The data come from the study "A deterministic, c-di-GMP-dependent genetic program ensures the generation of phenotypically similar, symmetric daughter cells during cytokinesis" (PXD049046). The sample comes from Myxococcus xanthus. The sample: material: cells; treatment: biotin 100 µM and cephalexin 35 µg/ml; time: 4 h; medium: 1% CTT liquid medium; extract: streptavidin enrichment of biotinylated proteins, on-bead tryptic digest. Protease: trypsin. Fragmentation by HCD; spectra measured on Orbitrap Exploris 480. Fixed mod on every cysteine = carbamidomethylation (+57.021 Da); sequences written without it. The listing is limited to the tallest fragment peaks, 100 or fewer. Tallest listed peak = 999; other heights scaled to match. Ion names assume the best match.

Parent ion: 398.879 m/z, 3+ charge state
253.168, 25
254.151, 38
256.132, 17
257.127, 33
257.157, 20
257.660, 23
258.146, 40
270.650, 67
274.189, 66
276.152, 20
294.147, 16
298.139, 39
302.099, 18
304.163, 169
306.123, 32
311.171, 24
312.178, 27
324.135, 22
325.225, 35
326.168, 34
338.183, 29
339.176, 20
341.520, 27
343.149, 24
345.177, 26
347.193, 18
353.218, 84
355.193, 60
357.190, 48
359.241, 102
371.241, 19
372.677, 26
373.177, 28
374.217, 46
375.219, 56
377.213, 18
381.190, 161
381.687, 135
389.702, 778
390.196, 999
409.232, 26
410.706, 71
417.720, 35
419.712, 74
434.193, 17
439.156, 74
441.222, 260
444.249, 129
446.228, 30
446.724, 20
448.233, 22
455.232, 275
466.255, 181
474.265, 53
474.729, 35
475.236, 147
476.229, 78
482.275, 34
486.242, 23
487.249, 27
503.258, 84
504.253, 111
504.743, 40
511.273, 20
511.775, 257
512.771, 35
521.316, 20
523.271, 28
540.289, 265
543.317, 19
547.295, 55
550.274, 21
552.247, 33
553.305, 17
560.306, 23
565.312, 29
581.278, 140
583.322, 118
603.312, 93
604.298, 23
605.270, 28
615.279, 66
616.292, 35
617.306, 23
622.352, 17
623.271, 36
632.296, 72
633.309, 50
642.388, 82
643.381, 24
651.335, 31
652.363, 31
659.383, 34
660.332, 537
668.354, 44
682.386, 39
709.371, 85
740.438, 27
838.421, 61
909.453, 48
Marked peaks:
* 312.178 = y2 +HR
* 409.232 = y3 +P
* 466.255 = y4 +G
* 581.278 = y5 +D
* 709.371 = y6 +K
* 355.193 = y6(2+)
* 838.421 = y7 +E
* 419.712 = y7(2+)
* 909.453 = y8 +A
* 455.232 = y8(2+)
* 511.775 = y9(2+) +L
* 341.520 = y9(3+)
* 547.295 = y10(2+) +A
* 410.706 = y7-18(2+)
* 446.228 = y8-18(2+)
* 446.724 = y8-17(2+)
* 503.258 = y9-17(2+)
Best match: TALAEKDGPHR
ID confidence: 0.99
Alternatives: nothing close
Modifications: none; Chemical formula: C50H83N17O17; Calculated monoisotopic mass: 1193.6153 Da; Share of listed intensity explained: 19%; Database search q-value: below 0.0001; Protein: Polyketide synthase type I (MXAN_4300, Q1D4E8); Position in protein: 433-443; Organism: Myxococcus xanthus; Order not fixed by the main ion series: H10-R11
Looks chimeric with: HGEDLAR/2 at m/z 399.20, with y3 359.241, b4 439.156, y4 474.265, b5 552.247, y5 603.312, y6 660.332